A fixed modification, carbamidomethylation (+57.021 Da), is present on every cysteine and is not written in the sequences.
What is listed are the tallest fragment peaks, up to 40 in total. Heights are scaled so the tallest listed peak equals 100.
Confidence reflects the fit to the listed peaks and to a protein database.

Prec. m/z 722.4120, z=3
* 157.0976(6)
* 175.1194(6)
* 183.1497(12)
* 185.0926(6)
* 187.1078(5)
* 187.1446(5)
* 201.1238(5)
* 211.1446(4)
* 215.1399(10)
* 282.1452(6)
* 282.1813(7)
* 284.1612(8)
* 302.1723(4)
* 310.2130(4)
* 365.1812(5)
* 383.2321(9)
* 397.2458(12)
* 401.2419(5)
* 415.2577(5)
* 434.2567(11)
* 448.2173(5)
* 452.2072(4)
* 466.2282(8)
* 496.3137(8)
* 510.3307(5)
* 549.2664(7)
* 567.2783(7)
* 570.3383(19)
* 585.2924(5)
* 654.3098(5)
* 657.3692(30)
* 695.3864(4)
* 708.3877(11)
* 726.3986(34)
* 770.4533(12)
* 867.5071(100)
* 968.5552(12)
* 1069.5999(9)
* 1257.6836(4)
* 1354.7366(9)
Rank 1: VSITLLSPPSTTTPISPQVAR - almost certain
Modifications: none
Chemical formula: C96H165N25O31
Cleavages seen: 12 of 20
Protein's organism: Gibberella zeae
Measured neutral mass: 2164.214 Da
Stretches of unproven order: V1-S2, I3-T4, L5-S7, S10-T11, P17-A20
Peak annotations: int SP-28 157.10; y1 175.12; int PI-28 183.15; int SP 185.09; b2 187.11; int IT-28 187.14; int SI 201.12; int PI 211.14; int IT 215.14; int SPP 282.15; b3-18 282.18; int SIT-18 284.16; int SIT 302.17; b4-18 383.23; b4 401.24; int SITL 415.26; y8^2 434.26; b5-18 496.31; y5 570.34; int PPSTTT 585.29; y6 657.37; y14^2 726.40; y7 770.45; y8 867.51; y9 968.56; y10 1069.60; y12 1257.68; y13 1354.74

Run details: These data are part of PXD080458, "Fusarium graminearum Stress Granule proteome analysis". The biological source of the sample is Fusarium graminearum. The protease here was trypsin. Acquisition instrument: Q Exactive.